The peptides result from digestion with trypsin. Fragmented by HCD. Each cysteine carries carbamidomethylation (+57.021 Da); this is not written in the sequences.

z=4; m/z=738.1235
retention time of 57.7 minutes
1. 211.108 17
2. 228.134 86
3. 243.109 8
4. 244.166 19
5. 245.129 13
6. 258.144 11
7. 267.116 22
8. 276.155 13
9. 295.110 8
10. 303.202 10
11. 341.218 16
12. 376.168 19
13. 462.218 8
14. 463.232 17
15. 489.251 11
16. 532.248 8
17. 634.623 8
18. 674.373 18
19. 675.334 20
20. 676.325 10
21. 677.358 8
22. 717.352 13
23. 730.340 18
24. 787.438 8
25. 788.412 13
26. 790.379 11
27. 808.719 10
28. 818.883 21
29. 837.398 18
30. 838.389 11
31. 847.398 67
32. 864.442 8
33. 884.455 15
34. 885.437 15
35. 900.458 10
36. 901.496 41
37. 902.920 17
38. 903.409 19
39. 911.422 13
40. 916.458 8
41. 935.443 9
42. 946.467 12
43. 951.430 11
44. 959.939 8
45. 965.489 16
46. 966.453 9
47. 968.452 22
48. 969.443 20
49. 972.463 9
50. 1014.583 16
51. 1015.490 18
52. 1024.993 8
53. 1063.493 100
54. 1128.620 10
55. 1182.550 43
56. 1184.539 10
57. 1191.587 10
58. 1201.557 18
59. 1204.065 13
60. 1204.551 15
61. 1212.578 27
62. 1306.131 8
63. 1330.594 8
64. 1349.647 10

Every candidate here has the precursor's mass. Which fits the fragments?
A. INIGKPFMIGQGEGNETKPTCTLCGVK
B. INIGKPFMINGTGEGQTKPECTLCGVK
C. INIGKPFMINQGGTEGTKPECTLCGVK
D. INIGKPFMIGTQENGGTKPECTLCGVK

C, i.e. INIGKPFMINQGGTEGTKPECTLCGVK. Number of matched b and y ions: 13 for A, 18 for B, 23 for C and 18 for D.

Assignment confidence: confident
Peak labels: y3 at 303.202, y4 at 463.232, y6 at 677.358, y7 at 837.398, y8 at 966.453, y9 at 1063.493, y9(2+) at 532.248, y10 at 1191.587, y12 at 1349.647, y12(2+) at 675.334, y14(2+) at 790.379, y15(2+) at 818.883, y16(2+) at 847.398, y17(2+) at 911.422, y18(2+) at 968.452, y19(2+) at 1024.993, y22(2+) at 1212.578, y22(3+) at 808.719, b2 at 228.134, b3 at 341.218, b8 at 901.496, b9 at 1014.583, b10 at 1128.620, y16-18(2+) at 838.389, y17-17(2+) at 902.920, y18-17(2+) at 959.939, y22-17(2+) at 1204.065, b2-17 at 211.108, b8-17 at 884.455, int(NQ) at 243.109, int(PF) at 245.129, int(PFM) at 376.168, int(PFMI) at 489.251